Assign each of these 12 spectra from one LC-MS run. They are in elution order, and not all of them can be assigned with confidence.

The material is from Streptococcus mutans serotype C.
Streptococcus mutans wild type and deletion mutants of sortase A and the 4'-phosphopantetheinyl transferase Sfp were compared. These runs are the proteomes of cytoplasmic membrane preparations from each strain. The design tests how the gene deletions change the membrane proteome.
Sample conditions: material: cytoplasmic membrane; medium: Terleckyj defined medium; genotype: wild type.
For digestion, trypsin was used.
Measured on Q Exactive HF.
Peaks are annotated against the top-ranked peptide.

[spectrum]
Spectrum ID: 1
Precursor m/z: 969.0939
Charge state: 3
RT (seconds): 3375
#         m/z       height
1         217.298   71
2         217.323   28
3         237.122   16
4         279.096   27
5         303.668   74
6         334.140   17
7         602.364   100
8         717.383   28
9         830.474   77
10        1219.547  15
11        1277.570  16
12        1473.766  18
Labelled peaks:
602.36 → y5+
717.38 → y6+ +D
830.47 → y7+ +I
1473.77 → y13+
1219.55 → y22++
334.14 → b3-H2O+
279.10 → int YD
Ranking:
* STYDSDDTSDETNSNSQNIIDGIREK picked at isotope +1 (confidence 0.60)

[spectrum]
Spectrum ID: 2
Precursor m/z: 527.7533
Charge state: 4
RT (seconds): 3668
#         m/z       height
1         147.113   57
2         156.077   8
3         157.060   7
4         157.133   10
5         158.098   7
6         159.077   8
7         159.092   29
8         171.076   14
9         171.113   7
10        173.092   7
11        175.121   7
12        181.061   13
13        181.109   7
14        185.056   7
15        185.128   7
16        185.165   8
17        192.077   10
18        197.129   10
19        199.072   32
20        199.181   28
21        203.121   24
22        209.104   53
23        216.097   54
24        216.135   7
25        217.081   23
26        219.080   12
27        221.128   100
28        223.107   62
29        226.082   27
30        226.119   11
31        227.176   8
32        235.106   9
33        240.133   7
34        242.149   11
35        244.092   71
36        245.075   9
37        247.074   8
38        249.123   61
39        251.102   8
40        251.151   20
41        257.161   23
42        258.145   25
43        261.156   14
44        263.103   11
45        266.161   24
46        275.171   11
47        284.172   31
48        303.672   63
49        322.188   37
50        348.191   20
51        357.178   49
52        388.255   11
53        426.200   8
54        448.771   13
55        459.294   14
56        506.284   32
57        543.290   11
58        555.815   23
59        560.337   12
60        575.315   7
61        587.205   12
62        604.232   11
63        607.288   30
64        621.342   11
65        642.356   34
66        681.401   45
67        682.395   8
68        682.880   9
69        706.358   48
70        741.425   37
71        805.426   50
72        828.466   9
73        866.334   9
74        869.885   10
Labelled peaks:
147.11 → y1+ +K
284.17 → y2+ +H
681.40 → y6+
448.77 → y8++ +SK
506.28 → y9++ +D
555.82 → y10++ +V
621.34 → y11++ +M
604.23 → b5+
866.33 → b7+ +FD
266.16 → y2-H2O+
587.21 → b5-NH3+
159.09 → imm(W)
Ranking:
* WSNTDFDMVDSKGNIIHK picked at isotope +1 (confidence 0.90)

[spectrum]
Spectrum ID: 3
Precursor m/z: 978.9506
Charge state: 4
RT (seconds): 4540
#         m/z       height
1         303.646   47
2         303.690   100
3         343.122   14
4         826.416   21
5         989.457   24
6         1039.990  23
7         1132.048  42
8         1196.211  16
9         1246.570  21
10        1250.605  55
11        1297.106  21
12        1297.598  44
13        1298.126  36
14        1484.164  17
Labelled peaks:
826.42 → y7+
1250.61 → y11+
1039.99 → y18++
1132.05 → y20++ +AL
1246.57 → y22++ +ND
1297.11 → y23++ +T
1297.60 → y23++ M+1
Ranking:
* AVGTSDSEAESGEVTNDALSEGDRFHPNNVGYQIMSK picked at isotope +1 (confidence 0.60)

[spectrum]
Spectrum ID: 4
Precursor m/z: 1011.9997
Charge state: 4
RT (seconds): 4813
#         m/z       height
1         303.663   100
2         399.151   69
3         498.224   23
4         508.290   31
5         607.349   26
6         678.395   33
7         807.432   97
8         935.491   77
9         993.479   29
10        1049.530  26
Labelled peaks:
508.29 → y4+
607.35 → y5+ +V
678.40 → y6+ +A
807.43 → y7+ +E
935.49 → y9+ +GA
1049.53 → y10+ +N
399.15 → b4-H2O+
498.22 → b5-H2O+
Ranking:
* DAETVTADGKHFELAANIGTPKDVEGVNNNGAEAVGLYR picked at isotope +2 (confidence 0.45)

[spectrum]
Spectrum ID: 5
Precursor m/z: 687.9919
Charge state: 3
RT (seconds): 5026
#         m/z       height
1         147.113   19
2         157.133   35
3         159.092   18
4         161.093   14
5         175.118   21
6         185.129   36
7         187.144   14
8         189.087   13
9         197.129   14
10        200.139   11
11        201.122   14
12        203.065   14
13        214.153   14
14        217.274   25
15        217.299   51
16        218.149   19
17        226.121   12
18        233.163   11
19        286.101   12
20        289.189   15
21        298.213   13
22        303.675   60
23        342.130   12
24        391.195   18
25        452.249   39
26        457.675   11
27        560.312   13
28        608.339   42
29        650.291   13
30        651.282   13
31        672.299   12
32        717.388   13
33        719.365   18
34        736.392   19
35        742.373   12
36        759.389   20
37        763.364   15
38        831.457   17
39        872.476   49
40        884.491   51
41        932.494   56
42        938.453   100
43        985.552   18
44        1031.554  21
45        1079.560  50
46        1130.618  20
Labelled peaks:
147.11 → y1+ +K
218.15 → y2+ +A
289.19 → y3+ +A
452.25 → y4+ +Y
608.34 → y6+ +GV
736.39 → y7+ +Q
938.45 → y9+ +SD
189.09 → b2+ +TS
200.14 → y2-H2O+
201.12 → y2-NH3+
719.37 → y7-NH3+
286.10 → b3-H2O+
161.09 → a2+
391.20 → int GVYA
Ranking:
* TSN[Deamidated]GSFISDTISDQGVYAAK (confidence 0.90)

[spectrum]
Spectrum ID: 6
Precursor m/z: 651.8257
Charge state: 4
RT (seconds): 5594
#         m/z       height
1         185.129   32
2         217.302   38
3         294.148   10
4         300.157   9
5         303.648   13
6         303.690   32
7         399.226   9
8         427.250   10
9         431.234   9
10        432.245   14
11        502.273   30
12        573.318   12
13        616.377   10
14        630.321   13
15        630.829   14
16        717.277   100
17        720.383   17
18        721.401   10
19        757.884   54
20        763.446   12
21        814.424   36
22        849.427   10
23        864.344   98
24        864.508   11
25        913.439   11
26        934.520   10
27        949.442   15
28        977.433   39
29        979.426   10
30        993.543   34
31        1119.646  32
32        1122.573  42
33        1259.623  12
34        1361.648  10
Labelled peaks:
616.38 → y5+
763.45 → y6+ +F
864.51 → y7+ +T
993.54 → y8+ +E
1122.57 → y9+ +E
1259.62 → y10+ +H
630.32 → y10++
757.88 → y13++ +GPT
814.42 → y14++ +L
717.28 → b6+
864.34 → b7+ +F
977.43 → b8+ +I
949.44 → a8+
Ranking:
* NRDQ[Deamidated]SDFILGPTHEETFTNLIR (confidence 0.50)
* N[Deamidated]RDQSDFILGPTHEETFTNLIR (confidence 0.35)

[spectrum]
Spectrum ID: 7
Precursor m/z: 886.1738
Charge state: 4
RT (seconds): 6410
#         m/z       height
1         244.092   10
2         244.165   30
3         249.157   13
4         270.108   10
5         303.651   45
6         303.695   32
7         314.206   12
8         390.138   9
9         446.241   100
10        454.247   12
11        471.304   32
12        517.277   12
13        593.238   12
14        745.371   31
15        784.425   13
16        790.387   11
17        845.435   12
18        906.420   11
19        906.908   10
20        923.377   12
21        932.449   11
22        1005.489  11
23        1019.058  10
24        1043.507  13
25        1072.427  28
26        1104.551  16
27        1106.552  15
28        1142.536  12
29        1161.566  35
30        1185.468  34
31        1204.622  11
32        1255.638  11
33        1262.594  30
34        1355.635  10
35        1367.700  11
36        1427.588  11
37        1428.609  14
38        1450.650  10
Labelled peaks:
471.30 → y4+
784.43 → y7+ +PTD
1204.62 → y10+ +YQ[Deamidated]K
1367.70 → y11+ +Y
1043.51 → y17++
1072.43 → b9+
Ranking:
* MPMQEWGPDLTGIDFDDIIYYQ[Deamidated]KPTDKPAR (confidence 0.55)

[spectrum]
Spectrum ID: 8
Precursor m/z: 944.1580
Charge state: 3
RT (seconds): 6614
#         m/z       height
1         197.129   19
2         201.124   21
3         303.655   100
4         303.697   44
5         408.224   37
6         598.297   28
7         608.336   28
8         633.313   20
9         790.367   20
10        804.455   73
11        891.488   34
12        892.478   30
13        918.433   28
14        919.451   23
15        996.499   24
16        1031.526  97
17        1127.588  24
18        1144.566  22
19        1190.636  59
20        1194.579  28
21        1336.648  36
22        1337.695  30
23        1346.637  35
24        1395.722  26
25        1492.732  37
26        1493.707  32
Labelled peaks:
408.22 → y3+ +FNK
608.34 → y5+ +TV
804.46 → y7+ +PV
891.49 → y8+ +S
1190.64 → y11+ +GEL
1337.70 → y12+ +F
790.37 → b6+
918.43 → b8+ +GA
1031.53 → b9+ +L
1194.58 → b10+ +Y
633.31 → b11++ +A
1336.65 → b12+ +A
1492.73 → b14+ +VG
197.13 → int PV
201.12 → int LS
Ranking:
* LNYRNEGALYAAVGFGELSPVTVFNK picked at isotope +1 (confidence 0.90)

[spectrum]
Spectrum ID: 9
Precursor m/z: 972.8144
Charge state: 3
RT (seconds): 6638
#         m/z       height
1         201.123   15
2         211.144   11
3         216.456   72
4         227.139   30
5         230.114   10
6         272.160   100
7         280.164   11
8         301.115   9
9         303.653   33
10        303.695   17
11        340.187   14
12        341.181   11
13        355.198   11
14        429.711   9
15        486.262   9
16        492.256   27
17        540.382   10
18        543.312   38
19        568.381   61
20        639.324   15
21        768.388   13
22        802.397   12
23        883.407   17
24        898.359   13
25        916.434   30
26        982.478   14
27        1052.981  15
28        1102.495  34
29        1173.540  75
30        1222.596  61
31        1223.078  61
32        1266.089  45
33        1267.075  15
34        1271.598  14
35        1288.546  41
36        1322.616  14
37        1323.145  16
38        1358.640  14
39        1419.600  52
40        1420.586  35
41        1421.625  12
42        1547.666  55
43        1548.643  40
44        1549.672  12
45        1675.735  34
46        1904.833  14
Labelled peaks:
492.26 → y4+
639.32 → y5+ +F
802.40 → y6+ +Y
916.43 → y7+ +N
1102.50 → y9+ +GE
1173.54 → y10+ +A
1288.55 → y11+ +D
1419.60 → y12+ +M
1547.67 → y13+ +Q
1675.74 → y14+ +K
1904.83 → y16+ +TQ
1052.98 → y18++ +SL
1222.60 → y21++ +PLE
1266.09 → y22++ +S
1322.62 → y23++ +L
272.16 → b3+ +TAV
201.12 → int LS
211.14 → int PL
230.11 → int TQ
301.12 → int GEN
340.19 → int PLE
486.26 → int TQKQ
Ranking:
* TAVLSPLESLTQKQMDAGENYFSVMR picked at isotope +1 (confidence 0.99)

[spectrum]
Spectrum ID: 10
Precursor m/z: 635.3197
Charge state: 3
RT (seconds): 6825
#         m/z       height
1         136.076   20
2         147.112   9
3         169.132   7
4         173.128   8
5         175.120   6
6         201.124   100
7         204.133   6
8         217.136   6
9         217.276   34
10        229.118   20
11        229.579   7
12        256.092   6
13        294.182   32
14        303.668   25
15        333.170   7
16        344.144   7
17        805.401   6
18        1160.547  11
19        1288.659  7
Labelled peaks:
147.11 → y1+ +K
294.18 → y2+ +F
1160.55 → y9+
1288.66 → y10+ +K
229.12 → b2+ +DL
344.14 → b3+ +D
805.40 → b14++
201.12 → a2+
136.08 → imm(Y)
Ranking:
* DLDASLKFYQEALDFK picked at isotope +1 (confidence 0.90)

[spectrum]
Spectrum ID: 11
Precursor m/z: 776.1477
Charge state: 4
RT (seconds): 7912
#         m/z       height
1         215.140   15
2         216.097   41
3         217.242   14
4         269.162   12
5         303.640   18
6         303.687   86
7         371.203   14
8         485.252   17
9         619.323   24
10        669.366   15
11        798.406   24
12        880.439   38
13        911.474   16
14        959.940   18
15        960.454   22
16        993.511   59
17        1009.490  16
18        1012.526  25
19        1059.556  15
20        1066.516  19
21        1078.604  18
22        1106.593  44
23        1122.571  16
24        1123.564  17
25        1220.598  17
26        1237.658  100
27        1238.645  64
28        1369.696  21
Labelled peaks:
371.20 → y3+ +HSK
485.25 → y4+ +N
669.37 → y6+ +AI
798.41 → y7+ +E
1012.53 → y9+ +TI
1237.66 → y11+ +PQ
619.32 → y11++
959.94 → y18++
1009.49 → y19++ +V
1122.57 → y21++ +LI
216.10 → b3+ +GAS
1123.56 → y10-NH3+
215.14 → int IT
Ranking:
* GASVTDITILIVAADDGVMPQTIEAINHSK, carrying a sodium ion in place of a proton (+21.982 Da) at an undetermined site (confidence 0.40)

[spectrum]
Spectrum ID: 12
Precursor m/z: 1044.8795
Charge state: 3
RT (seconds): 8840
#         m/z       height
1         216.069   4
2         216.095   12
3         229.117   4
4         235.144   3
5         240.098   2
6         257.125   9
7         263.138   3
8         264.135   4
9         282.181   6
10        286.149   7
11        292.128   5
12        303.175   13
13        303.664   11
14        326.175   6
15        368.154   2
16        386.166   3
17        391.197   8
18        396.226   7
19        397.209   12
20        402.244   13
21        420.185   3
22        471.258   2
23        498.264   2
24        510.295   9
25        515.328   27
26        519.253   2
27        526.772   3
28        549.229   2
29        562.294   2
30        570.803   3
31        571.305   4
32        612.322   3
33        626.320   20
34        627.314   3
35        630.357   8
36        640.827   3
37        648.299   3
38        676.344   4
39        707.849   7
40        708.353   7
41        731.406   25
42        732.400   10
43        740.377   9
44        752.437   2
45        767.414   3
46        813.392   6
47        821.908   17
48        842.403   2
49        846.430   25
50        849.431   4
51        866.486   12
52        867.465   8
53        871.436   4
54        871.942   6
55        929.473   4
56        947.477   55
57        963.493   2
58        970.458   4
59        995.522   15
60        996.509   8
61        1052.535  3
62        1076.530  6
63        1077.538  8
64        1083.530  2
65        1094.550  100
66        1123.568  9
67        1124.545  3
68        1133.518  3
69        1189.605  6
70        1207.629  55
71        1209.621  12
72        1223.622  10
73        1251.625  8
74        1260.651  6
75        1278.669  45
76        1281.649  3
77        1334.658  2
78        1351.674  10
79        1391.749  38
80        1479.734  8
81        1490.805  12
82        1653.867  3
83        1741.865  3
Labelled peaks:
303.18 → y2+ +QR
402.24 → y3+ +V
515.33 → y4+ +L
630.36 → y5+ +D
731.41 → y6+ +T
846.43 → y7+ +D
947.48 → y8+ +T
1094.55 → y9+ +F
1207.63 → y10+ +L
1278.67 → y11+ +A
1391.75 → y12+ +I
1490.81 → y13+ +V
1653.87 → y14+ +Y
229.12 → b2+ +DL
326.18 → b3+ +P
397.21 → b4+ +A
510.30 → b5+ +L
752.44 → b7+ +NK
867.47 → b8+ +D
995.52 → b9+ +Q
498.26 → b9++
1223.62 → b11+ +VE
612.32 → b11++
640.83 → b12++ +G
1351.67 → b13+ +A
676.34 → b13++
1479.73 → b14+ +Q
740.38 → b14++
821.91 → b15++ +Y
1741.87 → b16+ +V
871.44 → b16++
963.49 → b18++ +IA
286.15 → y2-NH3+
929.47 → y8-H2O+
1076.53 → y9-H2O+
1189.61 → y10-H2O+
1260.65 → y11-H2O+
849.43 → b8-H2O+
1077.54 → b10-NH3+
1334.66 → b13-NH3+
813.39 → b15-NH3++
235.14 → int YV-CO
257.13 → int GAQ
263.14 → int YV
264.14 → int QY-CO
282.18 → int LPA
292.13 → int QY
386.17 → int EGAQ
391.20 → int QYV
396.23 → int PALN
420.19 → int GAQY
471.26 → int LNKD
871.94 → b16++ M+1
Ranking:
* DLPALNKDQVEGAQYVIALFTDTDLVQR (confidence 0.99)